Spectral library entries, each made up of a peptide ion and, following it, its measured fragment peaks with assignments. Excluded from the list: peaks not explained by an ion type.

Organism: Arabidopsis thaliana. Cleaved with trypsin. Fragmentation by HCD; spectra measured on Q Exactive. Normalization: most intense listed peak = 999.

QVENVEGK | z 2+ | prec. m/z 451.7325
72.081 340 V immonium
84.045 227 E-H2O immonium
84.081 285 K-NH3 immonium
102.055 397 E immonium
129.102 480 y1-H2O
130.086 167 y1-NH3
147.113 325 y1
186.124 219 y2-H2O
200.139 406 a2
204.134 999 y2
210.123 226 b2-H2O
211.107 252 b2-NH3
244.092 151 internal EN
315.166 385 y3-H2O
333.177 415 y3
343.161 122 internal VEN
432.245 187 y4
442.727 921 p-H2O++
546.288 250 y5
552.280 162 b5-H2O
657.321 159 y6-H2O
675.330 396 y6
681.318 143 b6-H2O
Certainty: secure, 99%

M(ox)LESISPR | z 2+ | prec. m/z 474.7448
70.066 92 P immonium
84.045 81 E-H2O immonium
86.097 703 L/I immonium
102.055 256 E immonium
175.119 169 y1
197.128 148 b2-CH4SO
233.131 999 a2
243.134 82 internal LE
255.145 137 y2-NH3
261.127 249 b2
272.172 145 y2
326.170 91 b3-CH4SO
359.204 364 y3
390.167 138 b3
442.745 306 p-CH4SO++
466.230 82 p-NH3++
472.288 125 y4
559.319 638 y5
670.349 137 y6-H2O
688.362 813 y6
801.445 135 y7
Certainty: secure, 99%

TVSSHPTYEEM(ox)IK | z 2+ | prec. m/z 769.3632
110.072 348 H immonium
129.102 765 y1-H2O
130.086 149 y1-NH3
147.113 309 y1
173.128 418 a2
201.123 395 b2
225.099 97 internal SH
260.198 95 y2
312.130 115 internal SSH
484.251 505 a5
494.237 255 b5-H2O
512.247 339 b5
582.271 118 y9++
637.305 100 y11-CH4SO++
669.303 244 y11++
737.366 613 p-CH4SO++
760.363 158 p-H2O++
760.864 176 p-NH3++
962.482 691 y8-CH4SO
1026.480 999 y8
1131.504 100 b10
1273.608 107 y11-CH4SO
1337.608 98 y11
Certainty: secure, 99%

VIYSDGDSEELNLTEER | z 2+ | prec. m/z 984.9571
136.075 620 Y immonium
175.118 227 y1
185.164 999 a2
213.159 879 b2
223.107 132 internal YS-CO
251.102 153 internal YS
304.161 267 y2
348.118 108 internal YSD-H2O
366.128 149 internal YSD
375.112 89 internal SDGD
376.222 181 b3
433.202 213 y3
534.250 489 y4
647.333 249 y5
761.375 608 y6
870.364 90 y15-NH3++
874.459 425 y7
878.879 90 y15++
1003.501 501 y8
1132.547 289 y9
1219.574 581 y10
1334.595 215 y11
1391.624 607 y12
1489.635 80 y13-NH3
1506.648 430 y13
1575.667 88 y14-H2O
1593.684 739 y14
1738.734 67 y15-H2O
1756.744 510 y15
Certainty: secure, 99%